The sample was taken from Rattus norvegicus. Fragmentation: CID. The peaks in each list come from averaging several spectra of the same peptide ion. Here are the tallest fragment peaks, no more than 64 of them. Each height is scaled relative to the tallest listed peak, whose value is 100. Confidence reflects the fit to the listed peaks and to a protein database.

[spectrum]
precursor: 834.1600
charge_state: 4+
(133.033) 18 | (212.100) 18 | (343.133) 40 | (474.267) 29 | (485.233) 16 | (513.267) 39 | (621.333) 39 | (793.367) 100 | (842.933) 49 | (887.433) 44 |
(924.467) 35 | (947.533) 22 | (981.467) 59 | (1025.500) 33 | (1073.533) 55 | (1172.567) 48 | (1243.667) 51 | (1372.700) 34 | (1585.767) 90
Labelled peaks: y(5) at 621.333, y(7) +EH at 887.433, y(8) +W at 1073.533, y(10) +AV at 1243.667, y(13) +PNM at 1585.767, y(13) 2+ at 793.367, y(14) 2+ +V at 842.933, y(15) 2+ +Y at 924.467, y(16) 2+ +N at 981.467, b(9) at 1025.500, b(9) 2+ at 513.267, b(10) +F at 1172.567, b(12) +SI at 1372.700, internal-PN at 212.100
Possible identities:
1. LHTALSELC[Carbamidomethyl]FSINYVPNMAVWEHTFTPR [good, 90%]
PTMs: carbamidomethylation on C9
Molecular formula: C152H225N39O42S2
Monoisotopic mass: 3332.6111 Da
Backbone bonds with an ion: 10 of 27